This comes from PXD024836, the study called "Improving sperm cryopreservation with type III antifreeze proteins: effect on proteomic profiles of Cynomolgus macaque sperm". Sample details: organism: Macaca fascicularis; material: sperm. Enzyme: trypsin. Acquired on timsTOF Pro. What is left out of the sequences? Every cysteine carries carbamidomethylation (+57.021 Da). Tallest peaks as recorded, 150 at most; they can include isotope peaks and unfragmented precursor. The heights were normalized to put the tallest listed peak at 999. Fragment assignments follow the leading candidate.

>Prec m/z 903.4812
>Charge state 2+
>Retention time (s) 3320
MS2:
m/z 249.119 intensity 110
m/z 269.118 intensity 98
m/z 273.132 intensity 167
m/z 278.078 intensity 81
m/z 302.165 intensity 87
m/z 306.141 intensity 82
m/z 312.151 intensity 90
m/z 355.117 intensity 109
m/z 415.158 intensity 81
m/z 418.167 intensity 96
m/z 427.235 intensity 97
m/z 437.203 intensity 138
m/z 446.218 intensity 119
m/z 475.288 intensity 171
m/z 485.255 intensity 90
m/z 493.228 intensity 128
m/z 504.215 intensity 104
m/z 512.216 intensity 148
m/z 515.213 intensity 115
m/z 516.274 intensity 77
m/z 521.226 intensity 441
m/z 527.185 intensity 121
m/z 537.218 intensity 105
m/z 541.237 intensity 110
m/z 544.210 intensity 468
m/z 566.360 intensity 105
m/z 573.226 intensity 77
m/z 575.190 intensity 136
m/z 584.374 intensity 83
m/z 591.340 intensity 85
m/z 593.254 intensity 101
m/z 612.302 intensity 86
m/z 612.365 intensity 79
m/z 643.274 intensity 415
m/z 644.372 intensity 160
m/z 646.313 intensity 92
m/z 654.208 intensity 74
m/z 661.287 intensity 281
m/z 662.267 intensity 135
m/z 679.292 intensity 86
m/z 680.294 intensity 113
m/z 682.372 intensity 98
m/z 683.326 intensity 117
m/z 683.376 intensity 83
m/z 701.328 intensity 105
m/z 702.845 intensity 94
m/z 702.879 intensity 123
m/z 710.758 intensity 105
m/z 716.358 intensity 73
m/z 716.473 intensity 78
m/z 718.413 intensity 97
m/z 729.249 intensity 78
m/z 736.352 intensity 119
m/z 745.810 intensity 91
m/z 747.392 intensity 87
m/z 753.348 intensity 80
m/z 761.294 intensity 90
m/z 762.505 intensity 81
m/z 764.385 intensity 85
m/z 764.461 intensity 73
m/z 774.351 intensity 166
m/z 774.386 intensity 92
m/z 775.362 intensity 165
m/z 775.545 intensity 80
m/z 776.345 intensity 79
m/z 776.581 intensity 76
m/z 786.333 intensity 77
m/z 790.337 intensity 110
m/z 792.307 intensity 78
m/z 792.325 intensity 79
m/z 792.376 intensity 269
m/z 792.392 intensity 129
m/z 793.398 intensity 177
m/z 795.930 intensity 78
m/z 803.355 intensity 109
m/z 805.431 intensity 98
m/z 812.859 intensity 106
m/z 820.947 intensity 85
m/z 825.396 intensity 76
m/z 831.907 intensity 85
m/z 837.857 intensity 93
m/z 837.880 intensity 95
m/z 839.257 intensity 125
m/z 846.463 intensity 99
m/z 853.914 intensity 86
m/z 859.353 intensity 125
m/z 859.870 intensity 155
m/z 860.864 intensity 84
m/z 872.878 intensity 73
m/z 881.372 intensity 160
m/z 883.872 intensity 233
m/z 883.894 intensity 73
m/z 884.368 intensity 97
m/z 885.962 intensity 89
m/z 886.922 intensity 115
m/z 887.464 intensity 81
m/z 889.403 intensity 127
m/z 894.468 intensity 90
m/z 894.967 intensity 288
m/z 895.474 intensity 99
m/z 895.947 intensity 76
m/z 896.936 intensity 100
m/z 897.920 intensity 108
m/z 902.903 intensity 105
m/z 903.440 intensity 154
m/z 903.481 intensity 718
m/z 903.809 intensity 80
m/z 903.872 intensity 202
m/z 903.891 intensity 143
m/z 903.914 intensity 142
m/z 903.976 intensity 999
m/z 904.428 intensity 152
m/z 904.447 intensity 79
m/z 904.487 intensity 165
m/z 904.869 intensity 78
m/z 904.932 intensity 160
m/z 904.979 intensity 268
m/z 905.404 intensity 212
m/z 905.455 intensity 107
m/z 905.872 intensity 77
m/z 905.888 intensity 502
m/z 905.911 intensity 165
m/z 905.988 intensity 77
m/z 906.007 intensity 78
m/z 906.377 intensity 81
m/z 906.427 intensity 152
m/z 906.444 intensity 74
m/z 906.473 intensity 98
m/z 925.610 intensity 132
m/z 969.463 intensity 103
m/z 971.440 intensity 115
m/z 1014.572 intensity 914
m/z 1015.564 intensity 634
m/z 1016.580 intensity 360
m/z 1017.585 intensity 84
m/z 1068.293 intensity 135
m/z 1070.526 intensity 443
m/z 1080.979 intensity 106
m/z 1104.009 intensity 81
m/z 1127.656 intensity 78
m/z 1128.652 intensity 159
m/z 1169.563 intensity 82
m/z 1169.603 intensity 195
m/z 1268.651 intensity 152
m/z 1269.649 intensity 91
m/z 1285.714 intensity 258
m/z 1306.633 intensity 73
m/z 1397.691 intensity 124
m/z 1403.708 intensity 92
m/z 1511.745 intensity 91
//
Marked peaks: y5 475.288 | y10 1014.572 | y11 1127.656 | y13 1285.714 | b3 306.141 | b5 521.226 | b7 679.292 | b8 792.392 | y12-NH3++ 591.340 | y17-H2O++ 820.947 | b7-H2O 661.287 | b7-NH3 662.267 | a8 764.385 | parent-H2O++ 894.468 | parent-NH3++ 894.967 | parent-NH3++ isotope 895.474
Assignment: FASNTSALPISEIAAVSK (60%)